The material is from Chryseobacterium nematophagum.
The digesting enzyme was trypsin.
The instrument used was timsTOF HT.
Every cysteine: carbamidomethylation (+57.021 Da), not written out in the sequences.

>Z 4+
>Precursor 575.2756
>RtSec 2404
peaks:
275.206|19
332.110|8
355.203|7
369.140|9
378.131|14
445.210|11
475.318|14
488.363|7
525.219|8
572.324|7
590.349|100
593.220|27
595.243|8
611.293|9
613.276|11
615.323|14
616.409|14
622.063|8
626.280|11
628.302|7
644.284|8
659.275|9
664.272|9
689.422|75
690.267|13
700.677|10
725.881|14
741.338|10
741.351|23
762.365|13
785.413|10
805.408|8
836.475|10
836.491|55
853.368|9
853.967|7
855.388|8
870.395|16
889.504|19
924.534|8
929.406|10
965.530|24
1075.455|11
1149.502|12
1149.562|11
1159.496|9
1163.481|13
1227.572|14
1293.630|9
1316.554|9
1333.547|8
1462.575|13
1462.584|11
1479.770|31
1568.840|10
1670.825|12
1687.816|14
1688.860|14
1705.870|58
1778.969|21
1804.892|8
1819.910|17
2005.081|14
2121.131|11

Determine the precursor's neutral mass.
From (m/z − 1.00728) × 4 we get 2297.073 Da.

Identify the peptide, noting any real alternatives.
FDDTNPEKEEQEFVDSIKK (confidence 99%)

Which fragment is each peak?
- 590.349: y5+
- 689.422: y6+
- 1705.870: y14+
- 836.491: y7+
- 1479.770: y12+
- 593.220: b5+
- 965.530: y8+
- 275.206: y2+
- 1819.910: y15+
- 1688.860: y14-NH3+
- 378.131: b3+
- 475.318: y4+
- 690.267: b6+
- 1462.584: b12+
- 741.338: internal PEKEEQ
- 929.406: b8-H2O+
- 1316.554: b11-NH3+
- 1333.547: b11+
- 332.110: internal DDT

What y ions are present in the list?
y2, y4, y5, y6, y7, y8, y12, y14 and y15.

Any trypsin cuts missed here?
2 left uncut: after K8 and K18.